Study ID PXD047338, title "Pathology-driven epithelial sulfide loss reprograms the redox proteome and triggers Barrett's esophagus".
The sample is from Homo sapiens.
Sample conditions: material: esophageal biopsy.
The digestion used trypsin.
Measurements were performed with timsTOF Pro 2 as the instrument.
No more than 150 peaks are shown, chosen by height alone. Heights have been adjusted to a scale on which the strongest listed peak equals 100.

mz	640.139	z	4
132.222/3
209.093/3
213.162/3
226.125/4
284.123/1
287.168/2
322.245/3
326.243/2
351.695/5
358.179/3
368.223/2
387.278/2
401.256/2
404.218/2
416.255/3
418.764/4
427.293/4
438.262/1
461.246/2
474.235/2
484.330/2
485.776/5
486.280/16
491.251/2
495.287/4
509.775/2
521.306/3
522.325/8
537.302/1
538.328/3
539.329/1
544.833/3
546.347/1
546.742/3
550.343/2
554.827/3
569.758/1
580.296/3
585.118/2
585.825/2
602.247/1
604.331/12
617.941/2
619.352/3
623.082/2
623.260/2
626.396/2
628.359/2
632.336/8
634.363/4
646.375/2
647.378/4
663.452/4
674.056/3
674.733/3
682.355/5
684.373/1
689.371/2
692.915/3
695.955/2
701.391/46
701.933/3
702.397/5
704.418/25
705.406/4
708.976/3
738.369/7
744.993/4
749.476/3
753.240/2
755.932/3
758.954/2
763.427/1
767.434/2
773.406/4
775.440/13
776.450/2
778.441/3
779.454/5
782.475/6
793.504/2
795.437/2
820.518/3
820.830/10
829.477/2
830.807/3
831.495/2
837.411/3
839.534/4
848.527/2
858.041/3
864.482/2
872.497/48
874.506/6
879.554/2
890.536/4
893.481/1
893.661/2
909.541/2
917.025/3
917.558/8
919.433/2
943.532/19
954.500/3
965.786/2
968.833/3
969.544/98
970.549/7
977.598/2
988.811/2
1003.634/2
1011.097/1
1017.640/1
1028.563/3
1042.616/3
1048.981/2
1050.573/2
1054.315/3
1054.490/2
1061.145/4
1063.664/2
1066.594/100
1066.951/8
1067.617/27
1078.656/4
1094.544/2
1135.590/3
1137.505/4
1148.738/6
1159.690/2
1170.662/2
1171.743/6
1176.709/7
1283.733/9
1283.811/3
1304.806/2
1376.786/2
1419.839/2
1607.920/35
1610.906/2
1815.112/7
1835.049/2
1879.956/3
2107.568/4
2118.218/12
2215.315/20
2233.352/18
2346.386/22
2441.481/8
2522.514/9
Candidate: VLLLTGKPKPAGVLGAVNKPLSATGR
Probability correct: 90%
Modifications: none | Elemental formula: C116H205N33O31 | Monoisotopic mass: 2556.5479 Da | Explained intensity: 21% | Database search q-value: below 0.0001 | Species: Homo sapiens | Measured neutral mass: 2556.527 Da
Explained peaks:
| m/z | ion |
|---|---|
| 404.218 | y4 |
| 491.251 | y5 |
| 604.331 | y6 |
| 701.391 | y7 |
| 829.477 | y8 |
| 943.532 | y9 |
| 1042.616 | y10 |
| 1170.662 | y12 |
| 585.825 | y12^2 |
| 1283.733 | y13 |
| 755.932 | y16^2 |
| 1607.920 | y17 |
| 917.025 | y19^2 |
| 782.475 | y24^3 |
| 213.162 | b2 |
| 326.243 | b3 |
| 977.598 | b20^2 |
| 474.235 | y5-NH3 |
| 684.373 | y7-NH3 |
| 2215.315 | y23-NH3 |
| 2441.481 | y25-NH3 |
| 749.476 | b16-H2O^2 |
| 287.168 | int(TGK) |
| 495.287 | int(PAGVLG) |
| 702.397 | y7+i |
Further peaks fit a co-eluting peptide: VLPPPAGYVPIR (2+), giving y7 775.440, b8 795.437, y8 872.497, y9 969.544, y10 1066.594